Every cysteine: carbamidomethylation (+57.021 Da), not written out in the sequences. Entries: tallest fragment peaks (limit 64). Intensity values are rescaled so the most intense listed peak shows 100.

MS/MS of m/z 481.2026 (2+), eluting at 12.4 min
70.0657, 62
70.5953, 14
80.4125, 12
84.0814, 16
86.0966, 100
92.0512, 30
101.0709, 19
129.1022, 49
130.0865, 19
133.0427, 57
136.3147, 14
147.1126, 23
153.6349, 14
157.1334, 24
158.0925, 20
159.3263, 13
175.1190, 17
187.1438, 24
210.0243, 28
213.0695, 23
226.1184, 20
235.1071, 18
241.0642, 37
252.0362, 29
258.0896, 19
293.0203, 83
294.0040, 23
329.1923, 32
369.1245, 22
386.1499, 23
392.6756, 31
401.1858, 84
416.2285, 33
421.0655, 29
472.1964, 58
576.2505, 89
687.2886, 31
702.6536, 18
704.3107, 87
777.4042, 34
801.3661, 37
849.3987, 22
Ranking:
#1 CPQCSGPR 99%
Elemental formula: C36H60N14O13S2 | Calculated monoisotopic mass: 960.3906 Da | Precursor error: +0.1 ppm | Intensity explained: 52% | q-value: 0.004 | Measured neutral mass: 960.391 Da | Residues the ladder does not order: G6-P7
Assignments:
70.0657, 62 Imm-P
70.5953, 14 ?
80.4125, 12 ?
84.0814, 16 ?
86.0966, 100 ?
92.0512, 30 ?
101.0709, 19 Imm-Q
129.1022, 49 ?
130.0865, 19 ?
133.0427, 57 a1
136.3147, 14 ?
147.1126, 23 ?
153.6349, 14 ?
157.1334, 24 ?
158.0925, 20 y1-NH3
159.3263, 13 ?
175.1190, 17 y1
187.1438, 24 ?
210.0243, 28 ?
213.0695, 23 ?
226.1184, 20 PQ internal
235.1071, 18 ?
241.0642, 37 ?
252.0362, 29 ?
258.0896, 19 b2
293.0203, 83 ?
294.0040, 23 ?
329.1923, 32 y3
369.1245, 22 b3-NH3
386.1499, 23 b3
392.6756, 31 y7-NH3 2+
401.1858, 84 y7 2+
416.2285, 33 y4
421.0655, 29 ?
472.1964, 58 prec-H2O 2+
576.2505, 89 y5
687.2886, 31 y6-NH3
702.6536, 18 ?
704.3107, 87 y6
777.4042, 34 ?
801.3661, 37 y7
849.3987, 22 ?

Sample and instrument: Enzymatic digestion was performed using trypsin. Instrument: Q Exactive; fragmentation: HCD.